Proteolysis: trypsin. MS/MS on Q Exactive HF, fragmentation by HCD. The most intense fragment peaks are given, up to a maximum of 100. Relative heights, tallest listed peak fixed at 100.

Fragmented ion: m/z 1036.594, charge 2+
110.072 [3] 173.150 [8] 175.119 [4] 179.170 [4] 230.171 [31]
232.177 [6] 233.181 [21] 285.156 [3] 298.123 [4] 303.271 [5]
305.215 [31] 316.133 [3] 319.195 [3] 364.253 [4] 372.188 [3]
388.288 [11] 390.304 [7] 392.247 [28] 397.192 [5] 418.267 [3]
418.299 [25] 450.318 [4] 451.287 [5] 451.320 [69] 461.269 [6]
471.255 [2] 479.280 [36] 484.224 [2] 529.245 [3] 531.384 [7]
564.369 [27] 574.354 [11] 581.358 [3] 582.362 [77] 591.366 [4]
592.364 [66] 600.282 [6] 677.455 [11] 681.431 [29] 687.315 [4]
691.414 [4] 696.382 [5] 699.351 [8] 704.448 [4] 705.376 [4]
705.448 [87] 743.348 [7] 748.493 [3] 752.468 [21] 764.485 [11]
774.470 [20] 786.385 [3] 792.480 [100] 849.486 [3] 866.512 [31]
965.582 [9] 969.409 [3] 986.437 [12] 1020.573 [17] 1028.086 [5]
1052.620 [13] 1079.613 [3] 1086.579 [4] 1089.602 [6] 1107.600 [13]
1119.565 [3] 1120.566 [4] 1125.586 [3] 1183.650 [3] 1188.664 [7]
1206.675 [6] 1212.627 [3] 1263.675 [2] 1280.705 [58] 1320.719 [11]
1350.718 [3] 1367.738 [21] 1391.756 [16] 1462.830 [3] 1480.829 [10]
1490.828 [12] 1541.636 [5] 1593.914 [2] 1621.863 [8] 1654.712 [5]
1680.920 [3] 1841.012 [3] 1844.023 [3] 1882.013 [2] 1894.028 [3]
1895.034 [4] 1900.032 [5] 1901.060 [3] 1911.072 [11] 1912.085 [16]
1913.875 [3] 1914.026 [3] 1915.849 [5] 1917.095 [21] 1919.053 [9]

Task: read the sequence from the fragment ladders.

Precursor neutral mass is 2071.173 Da (m/z 1036.594, charge state 2+).

y ions, from the C-terminus, starting at water plus a proton (19.018):
y1 451.320: +432.302 = K(+304.21)
y2 582.362: +131.042 = M
y3 681.431: +99.069 = V
y4 752.468: +71.037 = A
y5 866.512: +114.044 = N
y6 965.582: +99.070 = V
y7 1052.620: +87.038 = S
y8 1183.650: +131.030 = M
y9 1280.705: +97.055 = P
y10 1367.738: +87.033 = S
y11 1480.829: +113.091 = L/I
y12 1593.914: +113.085 = L/I
Going from the last y ion to the whole peptide (MH+): 478.27 = perhaps S + S, after taking off the terminal +304.21

b ladder, read from the N-terminal end, beginning with a proton (1.007):
b1 392.247: +391.240 = S with the terminal +304.21
b2 479.280: +87.033 = S
b3 592.364: +113.084 = L/I
b4 705.448: +113.084 = L/I
b5 792.480: +87.032 = S
b7 1020.573: +228.093 = possibly D + L/I, or E + V, or M + P, or N + N (order not shown)
b8 1107.600: +87.027 = S
b9 1206.675: +99.075 = V
b10 1320.719: +114.044 = N
b11 1391.756: +71.037 = A
b12 1490.828: +99.072 = V
b13 1621.863: +131.035 = M
Difference between MH+ less water and the last b ion: 432.31 = K(+304.21)

The peptide that matches is [+304.2071]-SSLLSPMSVNAVMK[+304.2071], with a calculated mass of 2071.167 Da. The mass differences alone cannot distinguish L from I.

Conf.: very strong
Peak labels: 451.320 -> y1, 582.362 -> y2, 681.431 -> y3, 752.468 -> y4, 866.512 -> y5, 965.582 -> y6, 1052.620 -> y7, 1183.650 -> y8, 1280.705 -> y9, 1367.738 -> y10, 1480.829 -> y11, 1593.914 -> y12, 392.247 -> b1, 479.280 -> b2, 592.364 -> b3, 705.448 -> b4, 792.480 -> b5, 1020.573 -> b7, 1107.600 -> b8, 1206.675 -> b9, 1320.719 -> b10, 1391.756 -> b11, 1490.828 -> b12, 1621.863 -> b13, 849.486 -> y5-NH3, 1263.675 -> y9-NH3, 1350.718 -> y10-NH3, 461.269 -> b2-H2O, 574.354 -> b3-H2O, 774.470 -> b5-H2O, 1089.602 -> b8-H2O, 1188.664 -> b9-H2O, 364.253 -> a1, 451.287 -> a2, 564.369 -> a3, 677.455 -> a4, 764.485 -> a5, 1079.613 -> a8, 1462.830 -> a12, 1028.086 -> precursor-NH3(2+), 285.156 -> internal-VNA, 298.123 -> internal-SPM-H2O, 316.133 -> internal-SPM, 372.188 -> internal-SVNA, 529.245 -> internal-PMSVN, 600.282 -> internal-PMSVNA, 305.215 -> tag ion